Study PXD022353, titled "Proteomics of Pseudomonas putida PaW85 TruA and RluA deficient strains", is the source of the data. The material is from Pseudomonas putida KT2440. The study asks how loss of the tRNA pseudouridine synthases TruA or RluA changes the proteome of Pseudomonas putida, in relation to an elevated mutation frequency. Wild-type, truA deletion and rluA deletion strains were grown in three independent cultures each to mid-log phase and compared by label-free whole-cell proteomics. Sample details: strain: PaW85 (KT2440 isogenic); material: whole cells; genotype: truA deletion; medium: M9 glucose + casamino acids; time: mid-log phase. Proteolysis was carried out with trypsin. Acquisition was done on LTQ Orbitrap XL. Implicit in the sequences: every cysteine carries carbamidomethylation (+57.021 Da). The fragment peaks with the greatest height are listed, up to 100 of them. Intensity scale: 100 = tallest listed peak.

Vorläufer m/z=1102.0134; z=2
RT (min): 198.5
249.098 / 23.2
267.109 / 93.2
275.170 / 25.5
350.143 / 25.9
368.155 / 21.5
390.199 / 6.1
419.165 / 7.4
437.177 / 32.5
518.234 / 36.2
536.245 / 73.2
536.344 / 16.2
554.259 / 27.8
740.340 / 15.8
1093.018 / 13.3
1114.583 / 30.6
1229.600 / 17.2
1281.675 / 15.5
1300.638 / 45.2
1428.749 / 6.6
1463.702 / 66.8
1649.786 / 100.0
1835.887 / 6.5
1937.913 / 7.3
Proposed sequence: EHTSVWYADGATYADYLLK [90%]
Mods: none | Molecular formula: C102H143N23O32 | Calculated monoisotopic mass: 2202.0269 Da | Backbone bonds with an ion: 8 of 18 | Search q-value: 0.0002 | Taxon: Pseudomonas putida | Stretches of unproven order: E1-H2, S4-V5, G10-D15, Y16-K19
Matched peaks: 249.10 [b2-H2O]; 267.11 [b2]; 350.14 [b3-H2O]; 368.16 [b3]; 437.18 [b4-H2O]; 536.25 [b5-H2O]; 536.34 [y4]; 554.26 [b5]; 740.34 [b6]; 1093.02 [prec-H2O++]; 1114.58 [y10]; 1229.60 [y11]; 1300.64 [y12]; 1463.70 [y13]; 1649.79 [y14]; 1835.89 [y16]